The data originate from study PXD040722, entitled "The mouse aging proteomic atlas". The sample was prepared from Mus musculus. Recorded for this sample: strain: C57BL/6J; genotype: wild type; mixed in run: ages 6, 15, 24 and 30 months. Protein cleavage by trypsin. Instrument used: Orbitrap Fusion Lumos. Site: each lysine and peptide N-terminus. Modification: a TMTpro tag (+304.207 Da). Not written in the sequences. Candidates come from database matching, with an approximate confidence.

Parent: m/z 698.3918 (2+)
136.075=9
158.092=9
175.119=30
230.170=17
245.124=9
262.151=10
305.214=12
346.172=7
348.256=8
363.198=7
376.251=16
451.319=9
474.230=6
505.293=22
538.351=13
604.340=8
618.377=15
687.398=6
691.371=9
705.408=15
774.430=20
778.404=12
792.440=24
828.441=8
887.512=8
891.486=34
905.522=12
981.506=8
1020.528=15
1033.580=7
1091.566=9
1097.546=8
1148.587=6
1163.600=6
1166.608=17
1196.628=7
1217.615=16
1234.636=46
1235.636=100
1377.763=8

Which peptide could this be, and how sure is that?
AELSSLQTSR
Assignment confidence: near certain

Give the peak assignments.
| m/z | ion |
|---|---|
| 158.09 | y1-NH3 |
| 175.12 | y1 |
| 245.12 | y2-NH3 |
| 262.15 | y2 |
| 305.21 | cleaved tag |
| 346.17 | y3-NH3 |
| 348.26 | a1 |
| 363.20 | y3 |
| 376.25 | b1 |
| 474.23 | y4-NH3 |
| 505.29 | b2 |
| 604.34 | y5 |
| 618.38 | b3 |
| 687.40 | b4-H2O |
| 691.37 | y6 |
| 705.41 | b4 |
| 774.43 | b5-H2O |
| 778.40 | y7 |
| 792.44 | b5 |
| 887.51 | b6-H2O |
| 891.49 | y8 |
| 905.52 | b6 |
| 1020.53 | y9 |
| 1033.58 | b7 |

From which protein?
Myosin-14 (Myh14, Q6URW6), residues 1259 to 1268.